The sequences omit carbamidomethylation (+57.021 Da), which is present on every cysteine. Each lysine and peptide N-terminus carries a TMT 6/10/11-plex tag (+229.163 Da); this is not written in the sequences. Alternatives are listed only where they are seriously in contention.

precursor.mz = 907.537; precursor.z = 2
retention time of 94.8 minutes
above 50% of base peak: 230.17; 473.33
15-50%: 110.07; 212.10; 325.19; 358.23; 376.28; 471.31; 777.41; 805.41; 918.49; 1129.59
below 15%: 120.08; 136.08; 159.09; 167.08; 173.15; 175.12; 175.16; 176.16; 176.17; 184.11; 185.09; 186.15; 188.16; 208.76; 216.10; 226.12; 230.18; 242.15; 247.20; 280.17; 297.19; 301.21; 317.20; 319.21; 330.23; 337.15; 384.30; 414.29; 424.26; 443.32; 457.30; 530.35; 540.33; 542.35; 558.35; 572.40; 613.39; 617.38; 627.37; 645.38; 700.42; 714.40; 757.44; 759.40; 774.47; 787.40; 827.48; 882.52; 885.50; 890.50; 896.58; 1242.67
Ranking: {"QLSSCLPNIVPK": 0.99}
Modifications: only the fixed ones
Theoretical neutral mass: 1813.0537 Da
Explained intensity: 68%
Cleavages seen: 10 of 11
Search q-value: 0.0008
Protein: Stalled ribosome sensor GCN1 (GCN1, Q92616)
Measured neutral mass: 1813.059 Da
Residues whose order the peaks leave open: P7-N8
Assigned peaks: 184.11 = int(PN-28), 212.10 = int(PN), 230.17 = intact tag, 325.19 = int(LPN), 330.23 = a1, 358.23 = b1, 376.28 = y1, 424.26 = int(PNIV), 443.32 = a2, 471.31 = b2, 473.33 = y2, 530.35 = a3, 540.33 = b3-18, 558.35 = b3, 572.40 = y3, 617.38 = a4, 627.37 = b4-18, 645.38 = b4, 777.41 = a5, 787.40 = b5-18, 805.41 = b5, 890.50 = a6, 896.58 = y6, 918.49 = b6, 1129.59 = b8, 1242.67 = b9

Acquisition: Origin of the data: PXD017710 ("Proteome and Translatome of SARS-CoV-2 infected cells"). Source species: Homo sapiens. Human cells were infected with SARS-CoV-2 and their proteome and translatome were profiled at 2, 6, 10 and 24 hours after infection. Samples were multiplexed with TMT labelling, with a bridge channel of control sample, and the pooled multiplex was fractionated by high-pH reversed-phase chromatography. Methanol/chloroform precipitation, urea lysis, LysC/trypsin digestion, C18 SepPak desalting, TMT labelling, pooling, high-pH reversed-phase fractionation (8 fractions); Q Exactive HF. Recorded for this sample: run type: fraction series; material: cells; fraction: 7. Cleaved with trypsin. The instrument was Q Exactive HF, and the fragmentation method was HCD.